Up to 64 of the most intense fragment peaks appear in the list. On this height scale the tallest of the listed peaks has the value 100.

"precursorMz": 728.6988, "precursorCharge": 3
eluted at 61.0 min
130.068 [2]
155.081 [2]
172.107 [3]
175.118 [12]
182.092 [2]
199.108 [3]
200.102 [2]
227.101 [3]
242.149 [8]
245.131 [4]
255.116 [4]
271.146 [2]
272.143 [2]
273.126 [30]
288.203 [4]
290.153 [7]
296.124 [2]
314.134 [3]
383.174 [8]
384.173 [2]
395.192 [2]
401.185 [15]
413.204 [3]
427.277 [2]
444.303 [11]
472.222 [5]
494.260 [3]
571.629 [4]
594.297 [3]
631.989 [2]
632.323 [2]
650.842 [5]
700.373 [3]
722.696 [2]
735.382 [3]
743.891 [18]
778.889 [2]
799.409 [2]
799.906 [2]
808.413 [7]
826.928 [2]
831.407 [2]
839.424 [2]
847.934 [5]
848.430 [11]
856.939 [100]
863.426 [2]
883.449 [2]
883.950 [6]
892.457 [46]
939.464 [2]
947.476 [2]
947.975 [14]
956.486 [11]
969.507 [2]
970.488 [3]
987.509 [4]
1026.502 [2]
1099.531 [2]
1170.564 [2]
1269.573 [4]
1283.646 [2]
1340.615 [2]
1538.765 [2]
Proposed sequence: [Formyl]-MLQAPESVLAEHYQDLRR
Estimated probability: 85%
Other candidates: none
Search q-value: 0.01 | From protein: Nucleoside diphosphate kinase, mitochondrial (NME4, O00746) | Location: 73-90 | Species: Homo sapiens
Assigned peaks:
  175.118 y1
  444.303 y3
  987.509 y7
  494.260 y7^2+
  594.297 y9^2+
  650.842 y10^2+
  700.373 y11^2+
  743.891 y12^2+
  808.413 y13^2+
  856.939 y14^2+
  892.457 y15^2+
  956.486 y16^2+
  273.126 b2
  401.185 b3
  472.222 b4
  427.277 y3-NH3
  969.507 y7-H2O
  970.488 y7-NH3
  1099.531 y8-NH3
  1170.564 y9-NH3
  1283.646 y10-NH3
  735.382 y12-NH3^2+
  799.409 y13-H2O^2+
  799.906 y13-NH3^2+
  847.934 y14-H2O^2+
  848.430 y14-NH3^2+
  883.449 y15-H2O^2+
  883.950 y15-NH3^2+
  947.476 y16-H2O^2+
  947.975 y16-NH3^2+
  255.116 b2-H2O
  383.174 b3-H2O
  245.131 a2
  722.696 precursor-H2O^3+
  172.107 internal-QA-CO
  199.108 internal-PE-CO
  200.102 internal-QA
  227.101 internal-PE
  242.149 internal-LQ
  296.124 internal-PES-H2O
  314.134 internal-PES
  413.204 internal-PESV

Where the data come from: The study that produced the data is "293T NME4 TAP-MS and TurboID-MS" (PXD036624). The specimen is from Homo sapiens. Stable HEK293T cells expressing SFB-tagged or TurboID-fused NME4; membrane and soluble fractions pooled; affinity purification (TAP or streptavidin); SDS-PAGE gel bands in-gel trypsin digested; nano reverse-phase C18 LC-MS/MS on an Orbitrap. Sample details: strain: HEK293T; material: cells; treatment: bait: NME4. Enzyme: trypsin. Spectra from Q Exactive HF, fragmentation method HCD.